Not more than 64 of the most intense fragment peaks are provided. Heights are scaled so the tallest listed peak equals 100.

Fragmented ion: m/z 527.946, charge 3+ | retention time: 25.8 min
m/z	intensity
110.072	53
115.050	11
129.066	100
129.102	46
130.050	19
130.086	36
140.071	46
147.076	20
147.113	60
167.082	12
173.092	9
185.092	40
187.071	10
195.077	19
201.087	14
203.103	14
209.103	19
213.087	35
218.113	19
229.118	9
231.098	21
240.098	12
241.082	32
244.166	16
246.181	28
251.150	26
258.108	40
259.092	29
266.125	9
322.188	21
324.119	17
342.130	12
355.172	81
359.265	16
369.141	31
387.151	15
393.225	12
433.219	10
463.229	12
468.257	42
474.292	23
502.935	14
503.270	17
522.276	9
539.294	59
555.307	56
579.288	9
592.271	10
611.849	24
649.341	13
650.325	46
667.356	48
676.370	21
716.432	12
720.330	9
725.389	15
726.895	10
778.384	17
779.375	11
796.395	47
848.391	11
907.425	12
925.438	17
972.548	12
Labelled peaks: {"y1": 147.113, "y2": 246.181, "y3": 359.265, "y4": 474.292, "y5": 716.432, "y7": 972.548, "y8++": 555.307, "y9++": 611.849, "y10++": 676.370, "y11++": 726.895, "b2": 231.098, "y1-H2O": 129.102, "y1-NH3": 130.086, "b2-H2O": 213.087, "b3-H2O": 342.130, "b5-H2O": 592.271, "b6-H2O": 720.330, "b7-H2O": 848.391, "a2": 203.103, "p-NH3+++": 522.276, "H immonium": 110.072}
Match: ETEIHQQK[GG]DIVK (secure, 99%)
PTMs: a diglycine remnant of ubiquitin on K8 | Chemical formula: C67H112N20O24 | Calculated monoisotopic mass: 1580.8158 Da | Intensity explained: 32% | Cleavages seen: 10 of 11 | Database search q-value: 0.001 | Protein: ZM domain-containing protein (hpo-34, K8FDY0) | Neutral mass: 1580.816 Da | Peptide ends: one end was not made by the enzyme | Residues whose order the peaks leave open: none

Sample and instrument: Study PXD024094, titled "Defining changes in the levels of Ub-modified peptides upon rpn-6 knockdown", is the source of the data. The sample was obtained from Caenorhabditis elegans. Experimental condition: material: whole worms; genotype: wild type; time: day 5 of adulthood; extract: diGly (K-ε-GG) peptide enrichment; treatment: vector RNAi (control). Peptides were generated by digestion with trypsin. MS instrument: Q Exactive HF | fragmentation: HCD.